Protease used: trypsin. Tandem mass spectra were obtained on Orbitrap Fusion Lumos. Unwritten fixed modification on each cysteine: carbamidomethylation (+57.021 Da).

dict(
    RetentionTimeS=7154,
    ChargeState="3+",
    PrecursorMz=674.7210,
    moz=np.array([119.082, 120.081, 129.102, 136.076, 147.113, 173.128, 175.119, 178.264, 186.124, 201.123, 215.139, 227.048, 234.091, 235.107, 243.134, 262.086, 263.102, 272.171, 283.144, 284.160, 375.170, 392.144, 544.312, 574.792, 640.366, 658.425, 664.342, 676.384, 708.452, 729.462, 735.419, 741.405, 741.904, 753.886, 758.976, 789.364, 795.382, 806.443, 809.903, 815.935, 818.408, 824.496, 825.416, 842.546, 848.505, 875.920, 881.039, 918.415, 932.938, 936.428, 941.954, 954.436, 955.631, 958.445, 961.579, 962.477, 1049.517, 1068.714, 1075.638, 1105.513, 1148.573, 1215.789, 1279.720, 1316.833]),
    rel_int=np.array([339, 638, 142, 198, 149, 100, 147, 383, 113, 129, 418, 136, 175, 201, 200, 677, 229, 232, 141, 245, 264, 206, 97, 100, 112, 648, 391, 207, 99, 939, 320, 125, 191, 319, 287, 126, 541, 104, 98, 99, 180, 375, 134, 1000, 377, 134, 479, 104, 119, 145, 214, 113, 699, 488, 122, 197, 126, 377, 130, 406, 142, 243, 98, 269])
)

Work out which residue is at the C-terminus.
The residue is lysine (K).

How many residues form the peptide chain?
Residue count: 18.

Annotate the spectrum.
147.113 y1 +K, 658.425 y6, 729.462 y7 +A, 842.546 y8 +L, 955.631 y9 +I, 1068.714 y10 +L, 1215.789 y11 +F, 1316.833 y12 +T, 708.452 y13^2 +V, 758.976 y14^2 +T, 824.496 y15^2 +M, 881.039 y16^2 +L, 262.086 b2 +TC, 375.170 b3 +L, 954.436 b8, 129.102 y1-H2O, 789.364 b7-H2O, 936.428 b8-H2O, 1049.517 b9-H2O, 234.091 a2, 173.128 int. TV-CO, 201.123 int. TV, 120.081 immonium F

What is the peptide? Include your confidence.
#1 TCLMTVTFLILAGQVKVK, probability 0.99

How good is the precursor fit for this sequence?
The deviation from the calculated m/z of 674.7212 is -0.3 ppm.

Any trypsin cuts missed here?
1: after K16.

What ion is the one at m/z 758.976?
That peak, m/z 758.976, is y14^2: the last 14 residues (TVTFLILAGQVKVK), charge 2+.